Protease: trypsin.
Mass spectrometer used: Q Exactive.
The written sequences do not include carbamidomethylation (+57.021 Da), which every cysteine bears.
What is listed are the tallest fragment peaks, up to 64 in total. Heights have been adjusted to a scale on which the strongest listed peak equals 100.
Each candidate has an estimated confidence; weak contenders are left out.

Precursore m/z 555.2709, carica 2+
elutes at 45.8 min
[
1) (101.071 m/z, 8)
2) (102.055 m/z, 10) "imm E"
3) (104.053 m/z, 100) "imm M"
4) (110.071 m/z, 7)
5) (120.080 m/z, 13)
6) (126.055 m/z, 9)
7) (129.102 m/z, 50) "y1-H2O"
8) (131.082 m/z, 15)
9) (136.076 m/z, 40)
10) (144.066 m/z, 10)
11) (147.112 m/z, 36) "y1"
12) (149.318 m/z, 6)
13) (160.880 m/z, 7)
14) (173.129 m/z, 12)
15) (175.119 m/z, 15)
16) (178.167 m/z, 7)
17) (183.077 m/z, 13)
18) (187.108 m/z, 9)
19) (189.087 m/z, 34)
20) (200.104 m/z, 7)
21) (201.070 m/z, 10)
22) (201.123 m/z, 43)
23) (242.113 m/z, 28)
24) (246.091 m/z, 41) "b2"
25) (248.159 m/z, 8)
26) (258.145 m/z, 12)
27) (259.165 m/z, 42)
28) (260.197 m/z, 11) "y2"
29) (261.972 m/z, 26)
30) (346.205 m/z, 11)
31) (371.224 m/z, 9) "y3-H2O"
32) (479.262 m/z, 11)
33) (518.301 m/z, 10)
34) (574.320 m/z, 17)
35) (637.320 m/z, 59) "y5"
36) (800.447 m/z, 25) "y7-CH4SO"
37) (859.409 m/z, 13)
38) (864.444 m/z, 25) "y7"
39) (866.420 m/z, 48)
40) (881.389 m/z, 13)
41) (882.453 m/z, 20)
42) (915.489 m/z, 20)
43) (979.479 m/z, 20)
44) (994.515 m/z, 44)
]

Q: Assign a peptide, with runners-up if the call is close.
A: MNNLM(ox)TELK, good, 95%

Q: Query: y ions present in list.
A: y1, y2, y5 and y7.